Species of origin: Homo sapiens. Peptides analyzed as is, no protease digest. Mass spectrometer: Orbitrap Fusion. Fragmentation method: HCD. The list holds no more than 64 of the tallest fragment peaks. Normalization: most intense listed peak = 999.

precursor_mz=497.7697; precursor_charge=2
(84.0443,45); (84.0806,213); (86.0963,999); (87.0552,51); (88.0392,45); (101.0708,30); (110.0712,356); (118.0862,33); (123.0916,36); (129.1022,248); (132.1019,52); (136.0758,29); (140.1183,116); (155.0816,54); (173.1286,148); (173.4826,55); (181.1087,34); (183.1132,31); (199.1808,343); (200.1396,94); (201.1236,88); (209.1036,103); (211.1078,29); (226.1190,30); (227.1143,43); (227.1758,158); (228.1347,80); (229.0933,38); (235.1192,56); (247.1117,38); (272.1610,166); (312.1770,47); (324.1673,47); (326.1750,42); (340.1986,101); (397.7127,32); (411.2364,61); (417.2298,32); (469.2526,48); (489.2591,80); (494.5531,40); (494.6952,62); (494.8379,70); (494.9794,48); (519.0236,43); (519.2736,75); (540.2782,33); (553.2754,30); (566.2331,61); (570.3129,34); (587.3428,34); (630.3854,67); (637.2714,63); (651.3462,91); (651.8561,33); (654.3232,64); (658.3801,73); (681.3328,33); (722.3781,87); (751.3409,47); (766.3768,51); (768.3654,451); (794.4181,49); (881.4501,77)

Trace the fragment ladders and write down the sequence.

With m/z 497.7697 and charge 2+, the precursor has a neutral mass of 993.525 Da.

The y ions, taken from the C-terminus, build up from water plus a proton (19.018):
y1 132.1019: +113.0841 = L/I
y3 340.1986: +208.0967 = maybe A + H; order not shown
y4 411.2364: +71.0378 = A
y5 540.2782: +129.0418 = E
y6 654.3232: +114.0450 = N
y7 768.3654: +114.0422 = N
y8 881.4501: +113.0847 = L/I
Mass difference, last y ion to MH+: 113.08 = L/I

Result: LLNNEA{208.0967}L, incomplete where a mass is shown. L is written for L/I.

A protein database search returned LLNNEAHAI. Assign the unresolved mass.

- HA: calculated 208.096, observed 208.0967
The whole peptide comes to 993.524 Da, against 993.525 measured.

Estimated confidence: 99%
Annotated peaks: 132.1019 y1 +I, 340.1986 y3 +HA, 411.2364 y4 +A, 540.2782 y5 +E, 654.3232 y6 +N, 768.3654 y7 +N, 881.4501 y8 +L, 227.1758 b2 +LL, 751.3409 y7-NH3, 199.1808 a2, 489.2591 p-NH3²⁺, 181.1087 internal AH-CO, 200.1396 internal LN-CO, 209.1036 internal AH, 228.1347 internal LN, 229.0933 internal NN, 84.0443 immonium E-H2O, 86.0963 immonium L/I, 87.0552 immonium N, 110.0712 immonium H